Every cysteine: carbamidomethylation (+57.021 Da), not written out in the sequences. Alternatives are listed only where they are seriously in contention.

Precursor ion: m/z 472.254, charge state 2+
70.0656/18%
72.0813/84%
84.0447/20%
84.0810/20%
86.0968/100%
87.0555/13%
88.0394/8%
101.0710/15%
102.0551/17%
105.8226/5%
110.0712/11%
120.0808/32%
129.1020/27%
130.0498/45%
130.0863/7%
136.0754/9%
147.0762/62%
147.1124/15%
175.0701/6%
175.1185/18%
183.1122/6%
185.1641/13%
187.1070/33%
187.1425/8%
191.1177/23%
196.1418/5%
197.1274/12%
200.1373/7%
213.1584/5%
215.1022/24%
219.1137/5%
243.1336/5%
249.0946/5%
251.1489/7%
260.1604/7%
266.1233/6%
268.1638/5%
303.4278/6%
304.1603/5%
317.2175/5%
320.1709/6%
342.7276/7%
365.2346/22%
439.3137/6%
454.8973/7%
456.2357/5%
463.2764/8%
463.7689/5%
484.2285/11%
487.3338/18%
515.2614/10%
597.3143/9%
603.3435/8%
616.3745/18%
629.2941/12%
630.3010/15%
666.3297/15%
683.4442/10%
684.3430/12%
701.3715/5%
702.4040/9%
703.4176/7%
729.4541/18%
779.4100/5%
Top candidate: AFQHISLQ
Probability: 99%
Alternative assignments: none in contention
Modifications: none; Elemental formula: C43H66N12O12; Calculated mass: 942.4923 Da; Bond coverage: 5 of 7; Source protein: Adenine deaminase (ade, A0ABM5LVW2)
Identified fragments: 86.0968 L/I immonium, 147.0762 y(1), 130.0498 y(1)-NH3, 120.0808 F immonium, 191.1177 a(2), 84.0447 Q-NH3 immonium, 666.3297 b(6)-H2O, 101.0710 Q immonium, 684.3430 b(6), 110.0712 H immonium, 484.2285 b(4), 597.3143 b(5), 260.1604 y(2), 456.2357 a(4), 219.1137 b(2), 243.1336 y(2)-NH3, 779.4100 b(7)-H2O

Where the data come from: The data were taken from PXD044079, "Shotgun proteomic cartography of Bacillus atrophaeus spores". This one is from Bacillus atrophaeus ATCC 9372. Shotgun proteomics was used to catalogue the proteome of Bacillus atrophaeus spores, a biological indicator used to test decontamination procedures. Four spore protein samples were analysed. Conditions of this sample: strain: ATCC 9372; material: spores; extract: SDS-PAGE single band, trypsin digest. Protease used: trypsin. Data acquired on Q Exactive HF.